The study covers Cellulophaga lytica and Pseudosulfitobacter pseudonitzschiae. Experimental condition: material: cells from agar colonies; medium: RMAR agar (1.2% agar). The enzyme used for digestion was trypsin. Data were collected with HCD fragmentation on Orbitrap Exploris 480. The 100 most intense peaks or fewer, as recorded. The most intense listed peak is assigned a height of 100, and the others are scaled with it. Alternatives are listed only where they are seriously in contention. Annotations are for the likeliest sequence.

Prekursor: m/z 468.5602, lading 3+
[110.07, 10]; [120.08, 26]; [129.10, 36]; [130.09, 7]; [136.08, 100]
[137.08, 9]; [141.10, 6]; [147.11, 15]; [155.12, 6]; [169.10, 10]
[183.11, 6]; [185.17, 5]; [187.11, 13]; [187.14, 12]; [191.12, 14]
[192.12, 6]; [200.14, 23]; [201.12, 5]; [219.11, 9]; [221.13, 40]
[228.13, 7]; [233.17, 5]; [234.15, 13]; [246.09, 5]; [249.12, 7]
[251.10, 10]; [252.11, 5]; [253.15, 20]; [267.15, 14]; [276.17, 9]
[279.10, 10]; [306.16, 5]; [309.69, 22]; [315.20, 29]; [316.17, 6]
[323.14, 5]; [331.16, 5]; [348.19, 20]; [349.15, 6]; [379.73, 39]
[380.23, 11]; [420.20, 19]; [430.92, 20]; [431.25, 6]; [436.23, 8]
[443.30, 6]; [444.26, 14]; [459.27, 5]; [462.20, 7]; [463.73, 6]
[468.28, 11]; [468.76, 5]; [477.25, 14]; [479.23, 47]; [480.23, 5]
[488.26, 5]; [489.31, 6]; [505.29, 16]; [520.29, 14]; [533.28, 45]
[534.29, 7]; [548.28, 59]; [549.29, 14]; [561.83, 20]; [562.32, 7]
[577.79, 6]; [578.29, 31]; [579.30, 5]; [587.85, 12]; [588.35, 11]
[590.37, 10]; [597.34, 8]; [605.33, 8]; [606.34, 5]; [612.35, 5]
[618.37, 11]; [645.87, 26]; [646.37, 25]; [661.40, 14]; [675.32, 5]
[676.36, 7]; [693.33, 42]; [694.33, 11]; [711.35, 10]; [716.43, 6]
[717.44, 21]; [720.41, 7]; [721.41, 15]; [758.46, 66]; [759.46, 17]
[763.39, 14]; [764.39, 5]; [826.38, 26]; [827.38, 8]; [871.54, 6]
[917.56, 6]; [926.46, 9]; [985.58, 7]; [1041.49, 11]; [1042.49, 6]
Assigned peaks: 136.08 = imm. Y, 548.28 = b6, 479.23 = y4, 693.33 = y6, 129.10 = y1-18, 578.29 = y5, 826.38 = b8, 200.14 = b2, 348.19 = y3, 147.11 = y1, 520.29 = a6, 549.29 = b6 13C, 477.25 = b5, 234.15 = y2, 694.33 = y6 13C, 711.35 = b7, 137.08 = imm. Y 13C, 827.38 = b8 13C, 462.20 = y4-17, 130.09 = y1-17, 183.11 = b2-17, 349.15 = internal AYGG, 331.16 = y3-17, 675.32 = y6-18, 579.30 = y5 13C, 480.23 = y4 13C
Shortlist:
#1 KAYGGAYDVMNSK	0.99
Modified residues: none | Elemental formula: C61H94N16O20S | Precursor mass error: +2.6 ppm | Explained intensity: 37% | Bond coverage: 9 of 12 | From protein: Propionyl-CoA carboxylase beta chain (Celly_2421, F0RHH2) | Position in protein: 401-413 | Protein's organism: Cellulophaga lytica | Precursor neutral mass: 1402.659 Da | Stretches of unproven order: K1-A2, Y3-G5
Likely co-fragmented peptide: IPAHNIPAFKPAK (3+, m/z 468.61): 315.20 = y3, 443.30 = y4, 533.28 = b5, 590.37 = y5, 646.37 = b6, 661.40 = y6, 758.46 = y7, 871.54 = y8, 985.58 = y9